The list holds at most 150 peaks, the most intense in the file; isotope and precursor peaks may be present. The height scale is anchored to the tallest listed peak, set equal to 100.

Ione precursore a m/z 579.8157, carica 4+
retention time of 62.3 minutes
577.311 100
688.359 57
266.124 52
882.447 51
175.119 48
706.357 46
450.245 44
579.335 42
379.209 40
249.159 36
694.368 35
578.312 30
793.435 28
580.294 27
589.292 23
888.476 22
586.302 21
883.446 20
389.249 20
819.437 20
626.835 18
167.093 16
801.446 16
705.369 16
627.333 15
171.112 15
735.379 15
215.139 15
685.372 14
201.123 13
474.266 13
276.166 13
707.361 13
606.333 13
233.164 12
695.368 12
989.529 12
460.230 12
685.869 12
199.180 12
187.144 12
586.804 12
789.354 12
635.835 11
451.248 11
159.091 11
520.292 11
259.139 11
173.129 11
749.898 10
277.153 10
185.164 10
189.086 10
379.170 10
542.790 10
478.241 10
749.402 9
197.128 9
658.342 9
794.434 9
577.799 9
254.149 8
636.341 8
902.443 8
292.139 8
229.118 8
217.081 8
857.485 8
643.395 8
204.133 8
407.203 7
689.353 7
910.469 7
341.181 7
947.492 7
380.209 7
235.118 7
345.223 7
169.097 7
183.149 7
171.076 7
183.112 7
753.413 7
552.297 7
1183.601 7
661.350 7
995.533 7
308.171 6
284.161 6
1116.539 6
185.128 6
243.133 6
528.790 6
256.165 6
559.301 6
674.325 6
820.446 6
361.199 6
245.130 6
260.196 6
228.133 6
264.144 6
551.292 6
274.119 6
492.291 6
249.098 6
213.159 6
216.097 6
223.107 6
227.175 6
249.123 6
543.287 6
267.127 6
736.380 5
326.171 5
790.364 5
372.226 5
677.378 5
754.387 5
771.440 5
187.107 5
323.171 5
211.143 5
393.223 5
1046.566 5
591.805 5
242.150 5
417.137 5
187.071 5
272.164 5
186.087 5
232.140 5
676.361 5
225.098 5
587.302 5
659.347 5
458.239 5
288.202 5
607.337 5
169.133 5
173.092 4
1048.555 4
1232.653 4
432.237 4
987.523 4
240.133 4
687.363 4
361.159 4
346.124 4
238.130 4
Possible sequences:
- (+57.02)-AHLAPFVPGHSVVQIEGMLTR - very weak
- AH(+57.02)LAPFVPGHSVVQIEGMLTR - very weak
The site of the modification is ambiguous.
Identified fragments (top candidate): 577.311: y5, 266.124: b2, 175.119: y1, 706.357: y6, 450.245: b4, 379.209: b3, 694.368: b6, 578.312: y5 13C, 793.435: b7, 586.302: b11²⁺, 389.249: y3, 819.437: y7, 626.835: b12-H2O²⁺, 705.369: y13-NH3²⁺, 627.333: b12-H2O²⁺ 13C, 215.139: internal-LT, 685.372: b13²⁺, 276.166: y2, 707.361: y6 13C, 695.368: b6 13C, 685.869: b13²⁺ 13C, 187.144: internal-LT-CO, 586.804: b11²⁺ 13C, 635.835: b12²⁺, 451.248: b4 13C, 520.292: y4, 259.139: y2-NH3, 749.898: b14²⁺ 13C, 379.170: internal-PGHS, 542.790: b10²⁺, 478.241: internal-PGHSV, 749.402: b14²⁺, 197.128: internal-VP, 794.434: b7 13C, 254.149: internal-VPG, 636.341: b12²⁺ 13C, 292.139: internal-PGH, 380.209: b3 13C, 169.097: internal-AP, 185.128: internal-LA, 243.133: internal-IE, 559.301: y5-H2O, 820.446: y7 13C, 361.199: b3-H2O, 245.130: internal-PF, 228.133: internal-VQ, 543.287: b10²⁺ 13C, 267.127: b2 13C, 372.226: y3-NH3, 187.107: internal-SV, 1046.566: y9, 242.150: internal-QI, 187.071: internal-EG, 676.361: b6-H2O, 225.098: internal-HS, 587.302: b11²⁺ 13C2, 169.133: internal-VP-CO, 1232.653: y11, 432.237: b4-H2O, 238.130: a2

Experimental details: Sample source (organism): Escherichia coli. Protein digestion was performed with trypsin. The mass spectrometer used was Q Exactive, with HCD as the fragmentation method.